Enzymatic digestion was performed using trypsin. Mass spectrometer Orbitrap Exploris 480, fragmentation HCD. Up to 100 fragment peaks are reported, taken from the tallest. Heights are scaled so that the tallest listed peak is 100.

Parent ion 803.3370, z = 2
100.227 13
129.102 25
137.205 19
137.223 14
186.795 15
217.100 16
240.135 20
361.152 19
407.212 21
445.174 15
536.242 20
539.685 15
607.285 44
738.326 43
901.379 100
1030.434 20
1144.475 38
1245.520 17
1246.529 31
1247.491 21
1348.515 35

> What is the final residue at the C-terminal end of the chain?
R (arginine).

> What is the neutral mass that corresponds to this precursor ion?
1604.659 Da, found by subtracting 1.00728 from the m/z and multiplying the difference by 2.

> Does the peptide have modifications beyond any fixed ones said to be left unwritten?
No modification to report.

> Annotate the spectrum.
407.21: y3 +MTR; 536.24: y4 +E; 607.29: y5 +A; 738.33: y6 +M; 901.38: y7 +Y; 1030.43: y8 +E; 1144.48: y9 +N; 1245.52: y10 +T; 1348.52: y11 +C; 361.15: b4; 240.14: b3-H2O; 217.10: internal-LC

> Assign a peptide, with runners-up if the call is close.
GSLCTNEYMAEMTR - near certain, 99%

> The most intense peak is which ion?
The ion observed at m/z 901.379 is y7. It represents the last 7 residues (YMAEMTR), charge 1+.

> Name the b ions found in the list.
b4.

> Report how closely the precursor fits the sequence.
Calculated m/z 803.3389 implies an error of -2.4 ppm.

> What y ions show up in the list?
y3, y4, y5, y6, y7, y8, y9, y10 and y11.